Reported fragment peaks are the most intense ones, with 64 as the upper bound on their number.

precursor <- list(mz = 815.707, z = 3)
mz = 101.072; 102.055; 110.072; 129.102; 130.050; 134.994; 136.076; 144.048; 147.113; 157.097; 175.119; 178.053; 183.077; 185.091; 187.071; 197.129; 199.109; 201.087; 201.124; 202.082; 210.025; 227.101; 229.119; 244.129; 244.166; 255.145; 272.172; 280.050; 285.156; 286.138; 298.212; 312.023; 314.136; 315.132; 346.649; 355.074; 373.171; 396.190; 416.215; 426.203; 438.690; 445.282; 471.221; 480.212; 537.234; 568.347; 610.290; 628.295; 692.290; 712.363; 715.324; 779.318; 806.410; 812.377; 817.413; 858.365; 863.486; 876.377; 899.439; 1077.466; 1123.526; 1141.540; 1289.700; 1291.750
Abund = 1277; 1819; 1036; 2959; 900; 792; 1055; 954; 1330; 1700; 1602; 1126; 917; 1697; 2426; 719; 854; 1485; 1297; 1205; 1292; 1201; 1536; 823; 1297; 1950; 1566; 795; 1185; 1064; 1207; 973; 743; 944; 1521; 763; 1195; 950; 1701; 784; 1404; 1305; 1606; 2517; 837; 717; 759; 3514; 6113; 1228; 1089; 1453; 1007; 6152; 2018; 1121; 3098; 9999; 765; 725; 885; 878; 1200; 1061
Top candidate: GEQGVQLGEVSGVEAEPSPDGM[+15.9949]EK [90%]
Mods: oxidation on M22; Monoisotopic mass: 2444.1013 Da; Explained intensity: 56%; From protein: Centrosome-associated protein CEP250 (CEP250, Q9BV73)
Interpreted peaks:
imm Q: 101.072
imm E: 102.055
y1-H2O: 129.102
y1: 147.113
b2: 187.071
internal VSG: 244.129
internal QGV: 285.156
internal GEV: 286.138
internal EPS: 314.136
b3: 315.132
y6++: 346.649
internal GEVS: 373.171
y4-CH4SO: 416.215
y8++: 438.690
b5: 471.221
y4: 480.212
y6-CH4SO: 628.295
y6: 692.290
b7: 712.363
y7-CH4SO: 715.324
y7: 779.318
y8-CH4SO: 812.377
y8-H2O: 858.365
y8: 876.377
b12-H2O: 1123.526
b12: 1141.540

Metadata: Taxonomy: Homo sapiens. The sample: material: purified centrosomes; extract: centrosome fraction; method: nanoLC-MS/MS, Q Exactive. Digestion of the proteins employed trypsin. Fragmentation type: HCD.